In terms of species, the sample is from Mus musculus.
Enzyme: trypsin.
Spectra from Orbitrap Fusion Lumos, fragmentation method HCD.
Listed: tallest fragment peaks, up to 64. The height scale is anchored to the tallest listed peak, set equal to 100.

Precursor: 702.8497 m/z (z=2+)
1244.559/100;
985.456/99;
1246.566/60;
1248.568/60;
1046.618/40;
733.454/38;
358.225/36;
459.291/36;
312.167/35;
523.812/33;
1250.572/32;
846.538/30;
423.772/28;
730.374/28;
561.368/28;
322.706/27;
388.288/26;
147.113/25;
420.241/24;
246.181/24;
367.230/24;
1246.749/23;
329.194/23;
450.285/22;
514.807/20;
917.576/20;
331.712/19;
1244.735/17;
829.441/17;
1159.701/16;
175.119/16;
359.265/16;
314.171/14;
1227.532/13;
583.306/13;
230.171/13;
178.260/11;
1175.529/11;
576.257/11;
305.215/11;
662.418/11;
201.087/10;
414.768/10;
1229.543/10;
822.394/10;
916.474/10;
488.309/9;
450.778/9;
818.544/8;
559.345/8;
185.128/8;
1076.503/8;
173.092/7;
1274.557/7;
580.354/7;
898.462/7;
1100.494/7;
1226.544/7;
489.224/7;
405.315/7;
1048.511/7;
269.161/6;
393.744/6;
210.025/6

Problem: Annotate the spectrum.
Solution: y1+ (175.12), y3+ (329.19), y4+ (489.22), y5+ (576.26), y7+ (822.39), y8+ (985.46), b1+ (420.24), b2+ (583.31), b3+ (730.37), b4+ (829.44), b5+ (916.47), b6+ (1076.50), y3-NH3+ (312.17), b5-H2O+ (898.46), a6+ (1048.51), cleaved tag (305.22)

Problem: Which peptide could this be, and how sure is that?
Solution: {"[TMTpro]-DYFVSC[Carbamidomethyl]PGR": 0.99}